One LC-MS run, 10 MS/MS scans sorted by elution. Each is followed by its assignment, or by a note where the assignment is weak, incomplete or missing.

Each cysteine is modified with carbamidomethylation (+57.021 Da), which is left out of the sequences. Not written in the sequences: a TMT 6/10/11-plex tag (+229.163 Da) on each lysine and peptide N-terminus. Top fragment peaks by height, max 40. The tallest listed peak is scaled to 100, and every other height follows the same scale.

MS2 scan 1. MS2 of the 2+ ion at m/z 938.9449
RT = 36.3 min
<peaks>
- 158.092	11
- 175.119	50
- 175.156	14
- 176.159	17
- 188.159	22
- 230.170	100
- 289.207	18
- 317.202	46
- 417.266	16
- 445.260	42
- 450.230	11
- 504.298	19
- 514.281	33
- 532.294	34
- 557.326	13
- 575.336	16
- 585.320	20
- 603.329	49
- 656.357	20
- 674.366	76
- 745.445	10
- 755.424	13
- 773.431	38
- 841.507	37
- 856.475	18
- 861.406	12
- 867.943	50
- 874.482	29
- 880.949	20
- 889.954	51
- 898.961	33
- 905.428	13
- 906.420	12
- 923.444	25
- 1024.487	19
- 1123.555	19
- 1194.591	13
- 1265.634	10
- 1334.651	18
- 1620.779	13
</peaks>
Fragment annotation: 158.092 [y1-NH3], 175.119 [y1], 230.170 [cleaved tag], 289.207 [a1], 317.202 [b1], 417.266 [a2], 445.260 [b2], 450.230 [y4], 504.298 [a3], 514.281 [b3-H2O], 532.294 [b3], 575.336 [a4], 585.320 [b4-H2O], 603.329 [b4], 656.357 [b5-H2O], 674.366 [b5], 755.424 [b6-H2O], 773.431 [b6], 856.475 [b7-H3PO4], 889.954 [precursor-H3PO4²⁺], 905.428 [y9-H2O], 906.420 [y9-NH3], 923.444 [y9], 1334.651 [y14-H3PO4]
Peptide call: SQSAAVT[+79.9663]PSSTTSSTR
Reliability: 35%
Could also be: SQS[+79.9663]AAVTPSSTTSSTR (confidence 35%); SQSAAVTPS[+79.9663]STTSSTR (confidence 5%); SQSAAVTPSS[+79.9663]TTSSTR (confidence 5%)
The fragments leave the site open.

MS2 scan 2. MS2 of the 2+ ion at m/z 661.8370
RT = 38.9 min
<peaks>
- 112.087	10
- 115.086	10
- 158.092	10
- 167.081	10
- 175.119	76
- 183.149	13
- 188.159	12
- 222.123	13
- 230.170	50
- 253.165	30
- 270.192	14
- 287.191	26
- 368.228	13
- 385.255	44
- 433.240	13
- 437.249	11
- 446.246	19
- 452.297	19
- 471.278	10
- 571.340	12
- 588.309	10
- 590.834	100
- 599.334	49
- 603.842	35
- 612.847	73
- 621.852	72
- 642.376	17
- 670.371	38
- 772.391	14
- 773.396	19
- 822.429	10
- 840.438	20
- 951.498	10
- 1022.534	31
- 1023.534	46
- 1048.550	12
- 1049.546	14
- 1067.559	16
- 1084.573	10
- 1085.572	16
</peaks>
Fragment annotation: 112.087 [immonium R-NH3], 158.092 [y1-NH3], 175.119 [y1], 230.170 [cleaved tag], 270.192 [y2-H2O], 287.191 [b1], 368.228 [y3-NH3], 385.255 [y3], 471.278 [b3], 571.340 [a4], 599.334 [b4], 612.847 [precursor-H3PO4²⁺], 642.376 [a5], 670.371 [b5], 840.438 [b7-H3PO4]
Peptide call: GPSQATS[+79.9663]PIR
Reliability: 95%
Calculated monoisotopic mass: 1321.6594 Da
Mass error: +0.0 ppm

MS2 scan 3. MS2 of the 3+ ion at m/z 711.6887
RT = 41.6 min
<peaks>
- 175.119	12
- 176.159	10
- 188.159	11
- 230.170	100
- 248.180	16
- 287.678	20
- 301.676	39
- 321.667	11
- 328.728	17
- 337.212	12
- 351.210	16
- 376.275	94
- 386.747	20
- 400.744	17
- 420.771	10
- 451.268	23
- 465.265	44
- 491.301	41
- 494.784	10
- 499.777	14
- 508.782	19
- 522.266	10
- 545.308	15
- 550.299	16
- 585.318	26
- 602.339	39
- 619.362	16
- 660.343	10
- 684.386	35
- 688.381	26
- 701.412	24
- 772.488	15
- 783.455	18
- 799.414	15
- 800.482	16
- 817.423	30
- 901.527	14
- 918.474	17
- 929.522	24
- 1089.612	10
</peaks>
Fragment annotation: 230.170 [cleaved tag], 301.676 [b3²⁺], 351.210 [b4²⁺], 376.275 [y1], 400.744 [b5²⁺], 465.265 [b6²⁺], 491.301 [y2], 499.777 [b7-H2O²⁺], 508.782 [b7²⁺], 550.299 [b8-H2O²⁺], 585.318 [b3-NH3], 602.339 [b3], 619.362 [y3], 684.386 [b4-NH3], 688.381 [y4-H3PO4], 701.412 [b4], 772.488 [a5], 783.455 [b5-NH3], 800.482 [b5], 817.423 [y5-H3PO4], 901.527 [a6], 918.474 [y6-H3PO4], 929.522 [b6]
Peptide call: RSEVVESTTES[+79.9663]QDK
Reliability: 90%
Calculated monoisotopic mass: 2132.0404 Da
Mass error: +1.8 ppm

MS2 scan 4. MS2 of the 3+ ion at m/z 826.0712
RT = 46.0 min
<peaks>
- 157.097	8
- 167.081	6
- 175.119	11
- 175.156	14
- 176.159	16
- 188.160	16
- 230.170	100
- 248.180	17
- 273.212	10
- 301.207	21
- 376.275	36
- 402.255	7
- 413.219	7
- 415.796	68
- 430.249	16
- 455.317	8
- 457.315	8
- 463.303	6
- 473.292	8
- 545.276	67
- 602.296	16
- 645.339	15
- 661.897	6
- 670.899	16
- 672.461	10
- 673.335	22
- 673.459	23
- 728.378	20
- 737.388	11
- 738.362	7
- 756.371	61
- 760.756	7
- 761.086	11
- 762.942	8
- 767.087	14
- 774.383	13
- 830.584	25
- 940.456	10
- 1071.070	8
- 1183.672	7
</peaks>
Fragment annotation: 230.170 [cleaved tag], 273.212 [a1], 301.207 [b1], 376.275 [y1], 402.255 [a2], 415.796 [y3²⁺], 430.249 [b2], 455.317 [internal PK], 457.315 [y4-H3PO4²⁺], 545.276 [b3], 602.296 [b4], 645.339 [a5], 670.899 [y8-H3PO4²⁺], 673.335 [b5], 756.371 [b6-H2O], 774.383 [b6], 830.584 [y3], 940.456 [b8-H3PO4]
Peptide call: AEDGATPS[+79.9663]PSNET[+79.9663]PKK
Reliability: 55%
Could also be: AEDGAT[+79.9663]PSPSNET[+79.9663]PKK (confidence 40%)
The fragments leave the site open.

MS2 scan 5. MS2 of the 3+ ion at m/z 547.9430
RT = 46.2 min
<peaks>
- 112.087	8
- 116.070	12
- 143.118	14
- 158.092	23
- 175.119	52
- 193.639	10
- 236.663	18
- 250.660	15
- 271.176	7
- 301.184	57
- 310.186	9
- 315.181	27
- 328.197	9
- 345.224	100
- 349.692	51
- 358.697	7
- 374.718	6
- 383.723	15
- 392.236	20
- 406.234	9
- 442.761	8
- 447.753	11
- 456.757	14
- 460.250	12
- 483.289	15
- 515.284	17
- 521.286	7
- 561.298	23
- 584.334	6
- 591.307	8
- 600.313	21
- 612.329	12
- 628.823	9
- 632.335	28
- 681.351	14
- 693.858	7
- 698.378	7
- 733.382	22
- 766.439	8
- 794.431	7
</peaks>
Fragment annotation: 112.087 [immonium R-NH3], 158.092 [y1-NH3], 175.119 [y1], 193.639 [b1²⁺], 250.660 [b2²⁺], 271.176 [y2-NH3], 315.181 [b3²⁺], 328.197 [y3-NH3], 345.224 [y3], 349.692 [b4-H3PO4²⁺], 406.234 [b5-H3PO4²⁺], 456.757 [b6-H3PO4²⁺], 460.250 [y4], 483.289 [b2-NH3], 515.284 [precursor-H3PO4³⁺], 561.298 [y5], 600.313 [b9-H3PO4²⁺], 612.329 [b3-NH3], 628.823 [b10-H3PO4²⁺], 632.335 [y6], 698.378 [b4-H3PO4], 733.382 [y7]
Peptide call: RNES[+79.9663]LTATDGLR
Reliability: 99%
Calculated monoisotopic mass: 1640.8086 Da
Mass error: -0.9 ppm

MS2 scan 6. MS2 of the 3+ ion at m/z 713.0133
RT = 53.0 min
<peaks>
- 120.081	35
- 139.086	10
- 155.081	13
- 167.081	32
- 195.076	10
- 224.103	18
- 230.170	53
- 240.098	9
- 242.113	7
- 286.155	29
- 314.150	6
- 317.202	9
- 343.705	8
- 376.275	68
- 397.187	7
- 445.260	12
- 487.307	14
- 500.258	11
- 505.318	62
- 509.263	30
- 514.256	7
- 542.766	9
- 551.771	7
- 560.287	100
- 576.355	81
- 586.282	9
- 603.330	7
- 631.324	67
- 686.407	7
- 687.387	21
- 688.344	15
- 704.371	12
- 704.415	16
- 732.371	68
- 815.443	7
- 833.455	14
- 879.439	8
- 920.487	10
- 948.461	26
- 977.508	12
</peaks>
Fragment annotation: 230.170 [cleaved tag], 376.275 [y1], 586.282 [b7-H2O²⁺], 688.344 [y8²⁺], 948.461 [y5]
Peptide call: IHDS[+79.9663]RRDDY[+79.9663]TLK
Reliability: 45%
Could also be: IHDSRRDDY[+79.9663]T[+79.9663]LK (confidence 10%); IHDS[+79.9663]RRDDYT[+79.9663]LK (confidence 5%)
The fragments leave the site open.

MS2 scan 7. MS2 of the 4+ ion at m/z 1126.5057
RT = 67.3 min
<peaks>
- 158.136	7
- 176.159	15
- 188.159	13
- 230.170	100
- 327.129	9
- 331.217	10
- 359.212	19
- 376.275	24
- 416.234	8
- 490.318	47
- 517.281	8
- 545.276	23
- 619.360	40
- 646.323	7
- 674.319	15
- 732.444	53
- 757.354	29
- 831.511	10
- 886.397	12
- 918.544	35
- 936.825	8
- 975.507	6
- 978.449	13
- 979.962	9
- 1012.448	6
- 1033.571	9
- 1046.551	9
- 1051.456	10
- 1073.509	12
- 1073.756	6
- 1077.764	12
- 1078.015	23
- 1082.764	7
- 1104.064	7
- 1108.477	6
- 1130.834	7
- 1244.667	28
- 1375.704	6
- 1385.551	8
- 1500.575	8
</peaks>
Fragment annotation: 230.170 [cleaved tag], 327.129 [internal PND], 331.217 [a1], 359.212 [b1], 376.275 [y1], 416.234 [b2], 490.318 [y2], 545.276 [b3], 619.360 [y3], 646.323 [a4], 674.319 [b4], 732.444 [y4], 757.354 [b5-H3PO4], 831.511 [y5], 886.397 [b6-H3PO4], 918.544 [y6], 1033.571 [y7], 1046.551 [y14²⁺], 1104.064 [y15²⁺], 1244.667 [y9], 1375.704 [y10]
Peptide call: EGEET[+79.9663]EGS[+79.9663]EEDDKENDKTEEMPNDSVLENK
Reliability: 90%
Calculated monoisotopic mass: 4501.9904 Da
Mass error: +0.7 ppm

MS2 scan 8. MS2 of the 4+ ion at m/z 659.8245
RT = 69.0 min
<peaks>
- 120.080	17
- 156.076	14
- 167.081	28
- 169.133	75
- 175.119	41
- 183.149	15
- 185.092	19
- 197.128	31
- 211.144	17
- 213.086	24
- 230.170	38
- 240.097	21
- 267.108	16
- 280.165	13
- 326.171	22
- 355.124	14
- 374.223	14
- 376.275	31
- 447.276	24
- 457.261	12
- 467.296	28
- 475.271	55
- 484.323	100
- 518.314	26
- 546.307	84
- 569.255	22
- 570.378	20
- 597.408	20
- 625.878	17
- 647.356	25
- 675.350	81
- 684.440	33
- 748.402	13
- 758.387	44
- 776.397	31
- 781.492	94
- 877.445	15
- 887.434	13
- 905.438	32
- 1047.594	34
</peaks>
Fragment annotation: 167.081 [internal PS-H2O], 169.133 [internal PV-CO], 175.119 [y1], 183.149 [internal LP-CO], 185.092 [internal PS], 197.128 [internal PV], 211.144 [internal LP], 230.170 [cleaved tag], 326.171 [internal EPV], 374.223 [b2], 447.276 [a3], 457.261 [b3-H2O], 467.296 [y4-NH3], 475.271 [b3], 484.323 [y4], 518.314 [a4], 546.307 [b4], 569.255 [internal PVEQD], 597.408 [y5], 647.356 [a5], 675.350 [b5], 684.440 [y6], 748.402 [a6], 758.387 [b6-H2O], 776.397 [b6], 781.492 [y7], 877.445 [a7], 887.434 [b7-H2O], 905.438 [b7]
Peptide call: SGTAETEPVEQDS[+79.9663]SQPSLPLVR
Reliability: 50%
Could also be: SGTAETEPVEQDSS[+79.9663]QPSLPLVR (confidence 45%)
The fragments leave the site open.

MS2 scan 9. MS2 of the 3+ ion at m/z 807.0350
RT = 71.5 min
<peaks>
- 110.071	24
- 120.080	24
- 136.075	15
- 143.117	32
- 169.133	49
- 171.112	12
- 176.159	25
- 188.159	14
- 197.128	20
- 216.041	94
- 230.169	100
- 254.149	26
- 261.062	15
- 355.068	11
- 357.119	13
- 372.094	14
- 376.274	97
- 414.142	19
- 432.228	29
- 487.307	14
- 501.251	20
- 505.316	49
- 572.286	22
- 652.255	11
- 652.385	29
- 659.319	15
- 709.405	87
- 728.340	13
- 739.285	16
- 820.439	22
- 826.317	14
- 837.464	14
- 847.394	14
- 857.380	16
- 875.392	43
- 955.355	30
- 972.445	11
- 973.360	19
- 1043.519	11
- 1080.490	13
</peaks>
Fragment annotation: 120.080 [immonium F], 136.075 [immonium Y], 143.117 [internal GI-CO], 169.133 [internal PV-CO], 171.112 [internal GI], 197.128 [internal PV], 216.041 [immonium Y(ph)], 230.169 [cleaved tag], 254.149 [internal PVG], 357.119 [internal IY[+79.9663]], 372.094 [internal Y[+79.9663]Q], 376.274 [y1], 414.142 [internal GIY[+79.9663]], 432.228 [b2], 487.307 [y2-H2O], 501.251 [b3-H3PO4], 505.316 [y2], 572.286 [b4-H3PO4], 652.255 [b4-H2O], 652.385 [y3], 659.319 [b5-H3PO4], 709.405 [y4], 739.285 [b5-H2O], 820.439 [y5-NH3], 826.317 [b6-H2O], 837.464 [y5], 875.392 [b7-H3PO4], 955.355 [b7-H2O], 972.445 [b8-H3PO4], 973.360 [b7], 1080.490 [y6]
Peptide call: SDS[+79.9663]ASSEPVGIY[+79.9663]QGFEK
Reliability: 95%
Calculated monoisotopic mass: 2418.0799 Da
Mass error: +1.4 ppm

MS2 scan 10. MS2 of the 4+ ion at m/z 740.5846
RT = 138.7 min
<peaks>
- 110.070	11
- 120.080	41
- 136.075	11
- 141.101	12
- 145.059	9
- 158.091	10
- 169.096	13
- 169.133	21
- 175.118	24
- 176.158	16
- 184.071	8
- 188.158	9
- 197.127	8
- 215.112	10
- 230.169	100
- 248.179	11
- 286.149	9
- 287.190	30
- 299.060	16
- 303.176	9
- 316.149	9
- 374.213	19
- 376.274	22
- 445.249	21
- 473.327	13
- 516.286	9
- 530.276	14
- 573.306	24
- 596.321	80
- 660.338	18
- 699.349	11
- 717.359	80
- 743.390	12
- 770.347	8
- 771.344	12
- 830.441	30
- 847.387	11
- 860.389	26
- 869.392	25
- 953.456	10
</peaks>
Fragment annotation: 120.080 [immonium F], 145.059 [internal GS], 158.091 [y1-NH3], 169.133 [internal PV-CO], 175.118 [y1], 197.127 [internal PV], 215.112 [y2-NH3], 230.169 [cleaved tag], 286.149 [y3-NH3], 287.190 [b1], 303.176 [y3], 374.213 [y4], 445.249 [y5], 516.286 [y6], 573.306 [y7], 596.321 [b4], 660.338 [y8], 699.349 [y9-H2O], 717.359 [y9], 743.390 [b5], 830.441 [y10]
Peptide call: GPPDFS[+79.9663]SDEEREPT[+79.9663]PVLGSGAAAAGR
Reliability: 45%
Could also be: GPPDFSS[+79.9663]DEEREPT[+79.9663]PVLGSGAAAAGR (confidence 30%); GPPDFS[+79.9663]S[+79.9663]DEEREPTPVLGSGAAAAGR (confidence 10%)
The fragments leave the site open.

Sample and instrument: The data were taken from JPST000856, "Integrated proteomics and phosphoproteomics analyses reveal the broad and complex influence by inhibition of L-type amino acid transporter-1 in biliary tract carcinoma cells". Species sampled: Homo sapiens. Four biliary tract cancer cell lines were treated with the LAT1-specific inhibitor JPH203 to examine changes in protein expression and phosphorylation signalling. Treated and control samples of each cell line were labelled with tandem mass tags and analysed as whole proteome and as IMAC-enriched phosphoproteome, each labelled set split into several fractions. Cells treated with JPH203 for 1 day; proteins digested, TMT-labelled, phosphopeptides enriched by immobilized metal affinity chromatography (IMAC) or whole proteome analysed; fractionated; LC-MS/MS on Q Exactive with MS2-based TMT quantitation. Protein cleavage by trypsin. MS used: Q Exactive.